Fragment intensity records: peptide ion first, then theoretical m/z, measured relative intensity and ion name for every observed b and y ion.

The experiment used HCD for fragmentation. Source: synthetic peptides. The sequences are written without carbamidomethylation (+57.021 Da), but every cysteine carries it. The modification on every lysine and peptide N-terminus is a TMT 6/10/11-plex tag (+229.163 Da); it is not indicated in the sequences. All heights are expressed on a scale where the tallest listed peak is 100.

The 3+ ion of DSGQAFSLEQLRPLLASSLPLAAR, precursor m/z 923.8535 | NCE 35
175.119 | 44 = y1
246.156 | 4 = y2
345.197 | 33 = b1
432.229 | 11 = b2
489.251 | 7 = b3
527.330 | 19 = y5
617.309 | 26 = b4
640.414 | 4 = y6
682.922 | 4 = y13 2+
688.346 | 33 = b5
727.446 | 7 = y7
739.464 | 4 = y14 2+
781.412 | 33 = b12 2+
803.494 | 30 = y15 2+
814.478 | 15 = y8
835.415 | 26 = b6
868.015 | 4 = y16 2+
885.515 | 26 = y9
922.447 | 26 = b7
943.023 | 11 = b15 2+
968.073 | 11 = y18 2+
978.541 | 7 = b16 2+
998.599 | 15 = y10
1022.057 | 11 = b17 2+
1035.531 | 15 = b8
1041.607 | 15 = y19 2+
1065.573 | 44 = b18 2+
1077.126 | 15 = y20 2+
1111.683 | 7 = y11
1122.115 | 37 = b19 2+
1141.155 | 4 = y21 2+
1164.573 | 26 = b9
1169.666 | 19 = y22 2+
1170.642 | 11 = b20 2+
1208.736 | 100 = y12
1213.182 | 67 = y23 2+
1227.184 | 7 = b21 2+
1262.702 | 15 = b22 2+
1292.632 | 11 = b10
1298.221 | 15 = b23 2+
1405.716 | 4 = b11

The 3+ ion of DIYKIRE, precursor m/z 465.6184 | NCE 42
148.060 | 6 = y1
304.162 | 9 = y2
345.197 | 70 = b1
387.755 | 2 = y4 2+
417.246 | 10 = y3
458.281 | 59 = b2
469.287 | 9 = y5 2+
489.805 | 100 = b4 2+
525.829 | 35 = y6 2+
546.347 | 22 = b5 2+
621.345 | 28 = b3
937.567 | 5 = y5

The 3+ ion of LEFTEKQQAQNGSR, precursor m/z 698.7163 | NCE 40
175.119 | 100 = y1
262.151 | 6 = y2
319.172 | 11 = y3
343.254 | 51 = b1
433.215 | 16 = y4
472.297 | 49 = b2
561.274 | 12 = y5
603.860 | 23 = b6 2+
619.365 | 28 = b3
623.347 | 16 = y9 2+
632.311 | 23 = y6
667.890 | 25 = b7 2+
687.868 | 7 = y10 2+
720.413 | 16 = b4
731.919 | 25 = b8 2+
738.392 | 12 = y11 2+
760.370 | 14 = y7
767.438 | 14 = b9 2+
811.926 | 14 = y12 2+
831.467 | 9 = b10 2+
849.456 | 23 = b5
876.447 | 17 = y13 2+
888.428 | 20 = y8
960.515 | 28 = b13 2+